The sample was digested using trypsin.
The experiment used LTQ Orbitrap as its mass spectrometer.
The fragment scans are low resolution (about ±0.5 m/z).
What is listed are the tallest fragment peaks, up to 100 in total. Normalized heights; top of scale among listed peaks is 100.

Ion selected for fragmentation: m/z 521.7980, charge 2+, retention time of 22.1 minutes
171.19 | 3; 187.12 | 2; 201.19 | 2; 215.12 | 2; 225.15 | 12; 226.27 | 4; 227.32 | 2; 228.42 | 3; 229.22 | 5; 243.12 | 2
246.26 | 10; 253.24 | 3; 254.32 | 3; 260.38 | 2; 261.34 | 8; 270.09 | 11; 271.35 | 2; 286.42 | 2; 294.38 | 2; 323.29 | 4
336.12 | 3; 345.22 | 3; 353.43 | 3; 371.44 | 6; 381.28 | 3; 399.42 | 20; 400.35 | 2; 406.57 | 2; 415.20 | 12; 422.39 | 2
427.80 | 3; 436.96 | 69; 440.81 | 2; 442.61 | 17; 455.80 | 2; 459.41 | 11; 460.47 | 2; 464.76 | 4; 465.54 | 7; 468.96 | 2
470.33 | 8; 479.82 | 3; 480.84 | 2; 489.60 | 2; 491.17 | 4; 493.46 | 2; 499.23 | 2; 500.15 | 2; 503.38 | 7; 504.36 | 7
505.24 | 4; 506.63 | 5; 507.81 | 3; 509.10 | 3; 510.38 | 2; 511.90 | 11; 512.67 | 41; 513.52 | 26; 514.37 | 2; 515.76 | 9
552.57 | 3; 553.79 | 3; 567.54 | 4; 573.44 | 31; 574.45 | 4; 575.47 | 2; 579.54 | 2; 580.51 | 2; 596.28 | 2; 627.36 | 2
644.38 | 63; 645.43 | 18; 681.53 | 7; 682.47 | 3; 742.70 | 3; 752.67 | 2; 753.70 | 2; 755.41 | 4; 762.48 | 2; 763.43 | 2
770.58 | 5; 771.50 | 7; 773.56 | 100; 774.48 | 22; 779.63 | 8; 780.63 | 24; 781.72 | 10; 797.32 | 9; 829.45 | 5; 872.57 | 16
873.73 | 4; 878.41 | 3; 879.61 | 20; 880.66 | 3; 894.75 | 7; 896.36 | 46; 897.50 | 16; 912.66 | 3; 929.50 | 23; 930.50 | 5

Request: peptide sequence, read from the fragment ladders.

The precursor is at m/z 521.7980, its charge is 2+, and its neutral mass is 1041.581 Da.

y ladder as read from the C-terminus, with water plus a proton (19.018) as the base:
y2 246.26: +227.24 = a gap (could be A + R, or K/Q + V, or L/I + N, in either order)
y3 345.22: +98.96 = V
y4 459.41: +114.19 = N
y5 573.44: +114.03 = N
y6 644.38: +70.94 = A
y7 773.56: +129.18 = E
y8 872.57: +99.01 = V
y9 929.50: +56.93 = G
Interval from the last y ion to the full peptide (MH+): 113.09 = L/I

From the N-terminus, the b series, with one proton (1.007) as its origin:
b2 171.19: +170.18 = a gap (could be A + V, or G + L/I, in either order)
b3 270.09: +98.90 = V
b4 399.42: +129.33 = E
b5 470.33: +70.91 = A
b(n) 797.32: +326.99 = an unassigned stretch
b(n) 896.36: +99.04 = V
End of the b ladder to MH+ - H2O: 128.22 = K/Q

Peptide matched to the spectrum: LGVEANNVVK, computed mass 1041.582 Da. The steps do not tell L from I or K from Q, so the letters chosen there are not shown by the ladders.

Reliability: 0.99
Fragment matches: 773.56 [y7] | 436.96 [y8^2] | 644.38 [y6] | 896.36 [b9] | 512.67 [precursor-H2O^2] | 573.44 [y5] | 929.50 [y9] | 774.48 [y7 M+1] | 399.42 [b4] | 879.61 [b9-NH3] | 645.43 [y6 M+1] | 897.50 [b9 M+1] | 872.57 [y8] | 459.41 [y4] | 270.09 [b3] | 246.26 [y2] | 797.32 [b8] | 470.33 [b5] | 229.22 [y2-NH3] | 930.50 [y9 M+1] | 574.45 [y5 M+1] | 755.41 [y7-H2O] | 873.73 [y8 M+1] | 345.22 [y3] | 171.19 [b2] | 880.66 [b9-NH3 M+1] | 381.28 [b4-H2O] | 460.47 [y4 M+1] | 400.35 [b4 M+1]